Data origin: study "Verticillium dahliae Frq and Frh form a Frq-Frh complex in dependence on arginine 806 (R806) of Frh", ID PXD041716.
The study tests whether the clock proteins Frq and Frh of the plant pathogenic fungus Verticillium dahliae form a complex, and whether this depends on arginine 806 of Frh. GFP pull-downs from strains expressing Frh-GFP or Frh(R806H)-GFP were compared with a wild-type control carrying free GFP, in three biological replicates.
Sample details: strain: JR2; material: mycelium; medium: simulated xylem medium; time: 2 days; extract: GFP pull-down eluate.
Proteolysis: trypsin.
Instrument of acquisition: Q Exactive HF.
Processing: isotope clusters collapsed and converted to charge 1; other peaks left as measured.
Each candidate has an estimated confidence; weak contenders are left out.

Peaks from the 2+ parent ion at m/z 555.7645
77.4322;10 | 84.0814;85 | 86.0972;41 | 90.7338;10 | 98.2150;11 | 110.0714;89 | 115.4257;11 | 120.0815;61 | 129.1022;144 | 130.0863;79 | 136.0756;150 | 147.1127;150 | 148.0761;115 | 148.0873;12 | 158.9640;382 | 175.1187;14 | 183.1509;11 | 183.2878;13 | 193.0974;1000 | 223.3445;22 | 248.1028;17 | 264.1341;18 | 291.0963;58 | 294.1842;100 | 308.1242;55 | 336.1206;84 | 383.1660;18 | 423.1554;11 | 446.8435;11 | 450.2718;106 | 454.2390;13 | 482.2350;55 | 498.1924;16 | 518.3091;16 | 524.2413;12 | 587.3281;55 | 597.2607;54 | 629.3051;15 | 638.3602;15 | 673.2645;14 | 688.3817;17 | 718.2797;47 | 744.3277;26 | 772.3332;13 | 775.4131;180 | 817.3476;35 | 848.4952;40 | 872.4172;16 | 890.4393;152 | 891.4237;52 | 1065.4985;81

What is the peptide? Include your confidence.
[Carbamidomethyl]-YDSTHGVFK
Conf.: 85%
Next best: none in contention

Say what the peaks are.
147.1127 y(1), 294.1842 y(2), 450.2718 y(4), 587.3281 y(5), 688.3817 y(6), 775.4131 y(7), 890.4393 y(8), 336.1206 b(2), 423.1554 b(3), 718.2797 b(6), 817.3476 b(7), 129.1022 y(1)-H2O, 130.0863 y(1)-NH3, 872.4172 y(8)-H2O, 193.0974 a(1), 308.1242 a(2), 383.1660 internal STHG, 84.0814 immonium K-NH3, 110.0714 immonium H, 120.0815 immonium F, 136.0756 immonium Y

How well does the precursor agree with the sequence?
Error +0.2 ppm vs. calculated m/z 555.7644.

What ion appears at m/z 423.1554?
m/z 423.1554 is assigned as b(3), that is, the first 3 residues (YDS), charge 1+.

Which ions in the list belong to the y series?
y1, y2, y4, y5, y6, y7 and y8.

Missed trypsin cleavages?
Zero.